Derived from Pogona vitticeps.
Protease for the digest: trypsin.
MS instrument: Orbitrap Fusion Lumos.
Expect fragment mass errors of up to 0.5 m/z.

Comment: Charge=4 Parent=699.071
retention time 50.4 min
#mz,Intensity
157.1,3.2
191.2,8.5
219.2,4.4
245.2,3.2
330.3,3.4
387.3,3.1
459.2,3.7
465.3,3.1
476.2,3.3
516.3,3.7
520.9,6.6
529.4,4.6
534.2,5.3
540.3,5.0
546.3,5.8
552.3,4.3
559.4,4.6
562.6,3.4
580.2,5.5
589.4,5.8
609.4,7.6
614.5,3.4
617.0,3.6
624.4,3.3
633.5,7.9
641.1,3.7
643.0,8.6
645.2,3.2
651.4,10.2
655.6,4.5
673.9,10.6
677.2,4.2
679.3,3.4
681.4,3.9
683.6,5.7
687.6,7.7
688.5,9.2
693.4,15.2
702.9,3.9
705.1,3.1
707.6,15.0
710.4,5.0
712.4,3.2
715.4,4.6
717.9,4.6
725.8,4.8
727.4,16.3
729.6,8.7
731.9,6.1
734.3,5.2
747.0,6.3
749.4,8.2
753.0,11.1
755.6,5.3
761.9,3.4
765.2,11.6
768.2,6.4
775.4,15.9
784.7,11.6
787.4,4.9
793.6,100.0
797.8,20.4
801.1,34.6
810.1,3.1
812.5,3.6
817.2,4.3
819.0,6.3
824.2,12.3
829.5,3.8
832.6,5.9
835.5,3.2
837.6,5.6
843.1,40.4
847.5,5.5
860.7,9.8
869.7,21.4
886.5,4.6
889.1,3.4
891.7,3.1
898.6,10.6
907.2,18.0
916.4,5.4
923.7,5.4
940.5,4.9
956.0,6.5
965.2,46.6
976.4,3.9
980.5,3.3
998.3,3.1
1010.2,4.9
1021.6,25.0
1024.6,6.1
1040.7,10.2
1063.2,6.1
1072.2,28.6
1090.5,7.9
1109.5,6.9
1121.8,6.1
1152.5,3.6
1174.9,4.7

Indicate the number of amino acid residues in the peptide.
Its length is 24 residues.

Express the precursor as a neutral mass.
In daltons, 2792.255, from (m/z − 1.00728) × 4.

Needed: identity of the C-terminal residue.
Lysine, K.

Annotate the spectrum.
- a2+, 191.2
- b2+, 219.2
- b5+, 552.3
- y4+, 559.4
- y10++, 643.0
- b6+, 651.4
- y5+, 687.6
- y11++, 707.6
- y12++, 765.2
- y13++, 793.6
- y14++, 843.1
- y15-H2O++, 898.6
- y16++, 965.2
- b9+, 980.5
- y17++, 1021.6
- y8+, 1040.7
- y18++, 1072.2

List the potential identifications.
SMEGFVTLDEVGDEEDSEHQKQRK
Estimated probability: 0.99

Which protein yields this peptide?
Matrin-3 isoform X1 (MATR3, A0A6J0T8A5), residues 719 to 742.